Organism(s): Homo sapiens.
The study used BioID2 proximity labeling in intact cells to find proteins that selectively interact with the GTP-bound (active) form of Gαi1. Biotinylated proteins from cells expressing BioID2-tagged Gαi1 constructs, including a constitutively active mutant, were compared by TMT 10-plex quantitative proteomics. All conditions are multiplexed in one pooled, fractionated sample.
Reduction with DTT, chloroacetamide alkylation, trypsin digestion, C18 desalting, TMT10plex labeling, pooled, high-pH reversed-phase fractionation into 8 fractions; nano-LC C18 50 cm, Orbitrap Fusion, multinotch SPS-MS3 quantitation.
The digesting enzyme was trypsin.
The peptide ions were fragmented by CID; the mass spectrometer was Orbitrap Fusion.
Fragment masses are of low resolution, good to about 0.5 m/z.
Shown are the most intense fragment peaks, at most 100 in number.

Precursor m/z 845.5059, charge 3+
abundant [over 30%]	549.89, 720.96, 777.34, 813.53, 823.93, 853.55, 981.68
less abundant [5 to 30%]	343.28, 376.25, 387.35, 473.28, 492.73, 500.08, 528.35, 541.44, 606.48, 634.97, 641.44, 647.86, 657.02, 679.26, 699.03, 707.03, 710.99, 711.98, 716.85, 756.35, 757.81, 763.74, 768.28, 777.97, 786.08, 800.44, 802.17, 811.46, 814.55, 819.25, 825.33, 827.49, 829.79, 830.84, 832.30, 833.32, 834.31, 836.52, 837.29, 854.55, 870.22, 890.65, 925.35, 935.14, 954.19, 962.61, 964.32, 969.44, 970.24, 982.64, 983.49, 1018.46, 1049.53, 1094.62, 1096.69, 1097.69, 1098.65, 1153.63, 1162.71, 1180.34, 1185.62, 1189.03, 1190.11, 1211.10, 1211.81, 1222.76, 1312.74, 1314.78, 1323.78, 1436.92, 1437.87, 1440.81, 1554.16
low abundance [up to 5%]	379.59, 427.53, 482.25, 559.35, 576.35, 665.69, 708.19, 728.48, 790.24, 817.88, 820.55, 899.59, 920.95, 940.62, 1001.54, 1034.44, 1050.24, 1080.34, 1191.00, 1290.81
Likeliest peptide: (+229.16)-LK(+229.16)PE(+57.02)DITQIQPQQLVLR, uncertain / (+229.16)-LK(+229.16)PED(+57.02)ITQIQPQQLVLR, outside chance
The doubt is over which residue is modified.
Measured neutral mass: 2533.496 Da
Matched peaks for the first candidate: b_5++ = 549.89, b_8++ = 720.96, y_7 = 853.55, b_9++ = 777.34, y_8 = 981.68, y_9 = 1094.62, b_7++ = 657.02, y_7-NH3 = 836.52, y_12 = 1436.92, b_6++ = 606.48, y_7 isotope = 854.55, y_8 isotope = 982.64, y_16++ = 1096.69, b_8-H2O++ = 711.98, y_12 isotope = 1437.87, b_6 = 1211.81, y_6 = 756.35, b_5 = 1098.65, b_7 = 1312.74, y_3 = 387.35, y_10 = 1222.76, b_8 = 1440.81, b_12++ = 954.19, y_11 = 1323.78, b_9 = 1554.16, b_1 = 343.28